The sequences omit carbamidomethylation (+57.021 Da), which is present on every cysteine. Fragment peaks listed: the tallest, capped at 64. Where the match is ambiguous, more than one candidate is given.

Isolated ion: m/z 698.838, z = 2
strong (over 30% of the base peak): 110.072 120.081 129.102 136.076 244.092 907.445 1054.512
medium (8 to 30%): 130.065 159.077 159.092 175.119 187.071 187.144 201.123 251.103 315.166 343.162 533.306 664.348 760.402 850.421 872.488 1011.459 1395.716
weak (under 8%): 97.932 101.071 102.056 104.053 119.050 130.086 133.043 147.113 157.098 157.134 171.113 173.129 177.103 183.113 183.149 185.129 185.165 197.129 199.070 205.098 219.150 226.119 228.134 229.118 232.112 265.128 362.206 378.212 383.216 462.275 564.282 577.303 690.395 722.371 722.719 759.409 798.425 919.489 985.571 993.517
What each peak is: y1 +R 175.119, y5 533.306, y6 +M 664.348, y7 +W 850.421, y8 +G 907.445, y9 +F 1054.512, b2 +DA 187.071, b3 +G 244.092, b4 +V 343.162, a2 159.077, a4 315.166, int. GV-28 129.102, int. GV 157.098, int. LS-28 173.129, int. FG-28 177.103, int. LS-18 183.113, int. LS 201.123, int. FG 205.098, int. AGV 228.134, imm M 104.053, imm F 120.081, imm W 159.092
Sequence: DAGVFGWMGTLSR [secure, 99%]
PTMs: none; Molecular formula: C62H93N17O18S; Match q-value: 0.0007; Protein: Calponin-homology (CH) domain-containing protein (NEMVEDRAFT_v1g207272, A7S5V6); Protein's organism: Nematostella vectensis; Precursor neutral mass: 1395.661 Da; Order taken from the database: D1-A2, G9-S12

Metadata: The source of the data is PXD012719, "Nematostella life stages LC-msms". Biological source: Nematostella vectensis. The digestion used trypsin. For these measurements the instrument was Q Exactive. Fragment m/z values are singly charged equivalents where a charge could be assigned, and as recorded otherwise.